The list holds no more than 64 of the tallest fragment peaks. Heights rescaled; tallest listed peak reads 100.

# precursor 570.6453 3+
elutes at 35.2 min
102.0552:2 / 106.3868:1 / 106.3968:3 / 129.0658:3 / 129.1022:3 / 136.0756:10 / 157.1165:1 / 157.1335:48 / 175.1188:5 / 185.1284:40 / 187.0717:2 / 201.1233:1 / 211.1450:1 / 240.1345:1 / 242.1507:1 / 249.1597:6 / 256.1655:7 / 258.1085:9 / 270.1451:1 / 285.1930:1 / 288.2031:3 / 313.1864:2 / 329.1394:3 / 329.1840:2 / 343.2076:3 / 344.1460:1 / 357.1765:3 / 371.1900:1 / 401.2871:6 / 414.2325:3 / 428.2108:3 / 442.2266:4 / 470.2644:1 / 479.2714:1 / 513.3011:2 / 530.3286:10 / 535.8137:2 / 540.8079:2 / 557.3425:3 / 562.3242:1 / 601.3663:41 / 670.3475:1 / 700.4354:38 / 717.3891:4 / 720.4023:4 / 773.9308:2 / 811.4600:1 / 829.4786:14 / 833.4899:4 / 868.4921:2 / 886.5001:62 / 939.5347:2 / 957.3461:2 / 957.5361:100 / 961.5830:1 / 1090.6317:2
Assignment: YLDDIEKLYTLPAR, 0.90
Elemental formula: C79H124N18O24
Mass error: +6.1 ppm
Intensity explained: 10%
Bonds covered: 9 of 13
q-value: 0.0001
Protein: Uncharacterized protein (Amuc_1945, B2UNP2)
Location: 495-508
Protein's organism: Akkermansia muciniphila
Stretches of unproven order: D3-I5, T10-L11, P12-A13
Assignments: {"102.0552": "immonium E", "136.0756": "immonium Y", "175.1188": "y1+", "249.1597": "a2+", "343.2076": "y3+", "557.3425": "y5+", "717.3891": "y12++", "720.4023": "y6+", "773.9308": "y13++", "833.4899": "y7+", "961.5830": "y8+", "1090.6317": "y9+"}
Further peaks fit a co-eluting peptide: ALAGEVAELIR, 2+, precursor 571.33. Ions: b2+ 185.1284, b3+ 256.1655, y2+ 288.2031, b4+ 313.1864, y3+ 401.2871, y4+ 530.3286, y5+ 601.3663, y6+ 700.4354, y7+ 829.4786, y8+ 886.5001, y9+ 957.5361

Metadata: The sample under study is from Akkermansia muciniphila ATCC BAA-835. Recorded for this sample: strain: MucT (ATCC BAA-835); material: cells; medium: basal medium; treatment: vehicle control; time: 12 h. Cleavage enzyme: trypsin. Fragmentation by HCD; spectra measured on Orbitrap Exploris 480.